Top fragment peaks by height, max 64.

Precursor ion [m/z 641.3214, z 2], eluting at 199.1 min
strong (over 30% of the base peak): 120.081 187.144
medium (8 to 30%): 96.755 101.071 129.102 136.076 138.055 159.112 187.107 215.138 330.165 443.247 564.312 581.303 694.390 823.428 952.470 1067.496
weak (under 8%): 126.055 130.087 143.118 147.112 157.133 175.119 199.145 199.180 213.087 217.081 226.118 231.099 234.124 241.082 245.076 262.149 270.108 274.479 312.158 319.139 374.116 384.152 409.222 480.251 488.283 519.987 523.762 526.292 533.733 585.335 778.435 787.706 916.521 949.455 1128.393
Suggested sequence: TLDEEITAFSR - 0.99
Calculated mass: 1280.6248 Da; Intensity explained: 60%; Precursor neutral mass: 1280.628 Da; Order not shown by the fragments: T1-L2
Fragment matches: imm. F (120.08); y1 (175.12); a2 (187.14); b2 (215.14); int(DE-CO) (217.08); int(DE) (245.08); y2 (262.15); b3-H2O (312.16); b3 (330.17); int(DEE) (374.12); y3 (409.22); y4 (480.25); y5 (581.30); y6 (694.39); y7 (823.43); y8 (952.47); y9 (1067.50)

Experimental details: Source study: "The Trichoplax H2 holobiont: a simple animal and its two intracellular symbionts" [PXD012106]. The biological source of the sample is Trichoplax sp. H2. Recorded for this sample: material: whole animals. Proteolysis was carried out with trypsin. Run on Q Exactive, fragmented with HCD.